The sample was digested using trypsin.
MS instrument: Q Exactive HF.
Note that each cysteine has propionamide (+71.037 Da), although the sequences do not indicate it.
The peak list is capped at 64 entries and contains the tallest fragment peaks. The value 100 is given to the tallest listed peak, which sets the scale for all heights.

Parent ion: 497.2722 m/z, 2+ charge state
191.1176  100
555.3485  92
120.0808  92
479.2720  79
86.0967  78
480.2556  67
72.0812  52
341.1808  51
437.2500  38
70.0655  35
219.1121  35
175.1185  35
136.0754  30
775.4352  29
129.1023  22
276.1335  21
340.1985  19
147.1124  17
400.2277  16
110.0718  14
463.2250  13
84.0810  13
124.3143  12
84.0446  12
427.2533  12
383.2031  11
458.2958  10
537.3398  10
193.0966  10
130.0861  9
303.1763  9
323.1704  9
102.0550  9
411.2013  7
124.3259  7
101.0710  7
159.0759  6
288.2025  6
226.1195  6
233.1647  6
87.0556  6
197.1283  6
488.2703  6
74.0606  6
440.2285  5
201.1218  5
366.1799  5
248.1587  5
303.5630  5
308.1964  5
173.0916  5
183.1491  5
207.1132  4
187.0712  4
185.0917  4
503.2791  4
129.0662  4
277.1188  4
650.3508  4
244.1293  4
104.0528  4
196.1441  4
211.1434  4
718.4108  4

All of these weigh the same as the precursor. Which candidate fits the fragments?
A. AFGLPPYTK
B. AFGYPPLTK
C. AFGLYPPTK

B (AFGYPPLTK).

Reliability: 99%
Assigned peaks: 70.07 is imm. P | 74.06 is imm. T | 84.08 is imm. K-NH3 | 86.10 is imm. L/I | 120.08 is imm. F | 129.10 is y1-H2O+ | 130.09 is y1-NH3+ | 136.08 is imm. Y | 147.11 is y1+ | 183.15 is int(PL-CO) | 191.12 is a2+ | 211.14 is int(PL) | 219.11 is b2+ | 248.16 is y2+ | 276.13 is b3+ | 308.20 is int(PPL) | 458.30 is y4+ | 488.27 is precursor-H2O++ | 537.34 is y5-H2O+ | 555.35 is y5+ | 718.41 is y6+ | 775.44 is y7+